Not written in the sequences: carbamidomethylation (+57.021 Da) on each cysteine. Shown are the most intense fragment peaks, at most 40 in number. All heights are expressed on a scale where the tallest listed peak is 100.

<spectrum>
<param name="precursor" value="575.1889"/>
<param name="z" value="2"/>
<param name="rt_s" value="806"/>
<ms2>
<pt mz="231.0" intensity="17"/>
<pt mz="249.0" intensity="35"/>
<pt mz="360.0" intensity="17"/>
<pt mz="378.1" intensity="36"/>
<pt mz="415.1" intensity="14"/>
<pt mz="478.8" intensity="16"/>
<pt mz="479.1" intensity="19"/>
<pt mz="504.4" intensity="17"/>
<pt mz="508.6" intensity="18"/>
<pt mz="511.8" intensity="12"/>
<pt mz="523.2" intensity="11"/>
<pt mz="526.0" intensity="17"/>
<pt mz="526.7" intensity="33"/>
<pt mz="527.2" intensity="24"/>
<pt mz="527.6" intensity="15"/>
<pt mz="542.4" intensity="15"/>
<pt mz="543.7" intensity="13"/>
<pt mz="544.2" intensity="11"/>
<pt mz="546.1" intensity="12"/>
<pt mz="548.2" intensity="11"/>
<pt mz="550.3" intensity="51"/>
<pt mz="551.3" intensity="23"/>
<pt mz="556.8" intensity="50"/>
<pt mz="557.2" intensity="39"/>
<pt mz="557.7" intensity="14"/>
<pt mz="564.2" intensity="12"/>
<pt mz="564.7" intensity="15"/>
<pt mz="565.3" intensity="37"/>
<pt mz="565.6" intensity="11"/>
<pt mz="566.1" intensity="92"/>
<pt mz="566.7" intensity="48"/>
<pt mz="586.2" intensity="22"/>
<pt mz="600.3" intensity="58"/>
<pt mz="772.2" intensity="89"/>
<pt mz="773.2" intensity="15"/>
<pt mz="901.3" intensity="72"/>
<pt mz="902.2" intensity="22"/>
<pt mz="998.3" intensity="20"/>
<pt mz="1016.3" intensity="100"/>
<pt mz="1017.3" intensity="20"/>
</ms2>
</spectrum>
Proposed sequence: EPDDEGEEDD (confidence 0.90)
Mass error: +0.3 ppm | Intensity explained: 49% | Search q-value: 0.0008 | Order not fixed by the main ion series: E1-E5, G6-E7
What each peak is: 249.0 -> y2, 378.1 -> y3, 564.2 -> y5, 586.2 -> b5, 772.2 -> b7, 901.3 -> b8, 1016.3 -> b9, 231.0 -> y2-H2O, 360.0 -> y3-H2O, 998.3 -> b9-H2O, 566.1 -> precursor-H2O++, 773.2 -> b7 M+1, 902.2 -> b8 M+1, 1017.3 -> b9 M+1

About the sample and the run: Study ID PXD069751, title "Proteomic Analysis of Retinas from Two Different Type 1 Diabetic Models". The sample under study is from Mus musculus. Conditions of this sample: material: retina. Protease: trypsin. Note that the data were acquired on Orbitrap Eclipse with CID fragmentation. Expect fragment mass errors of up to 0.5 m/z.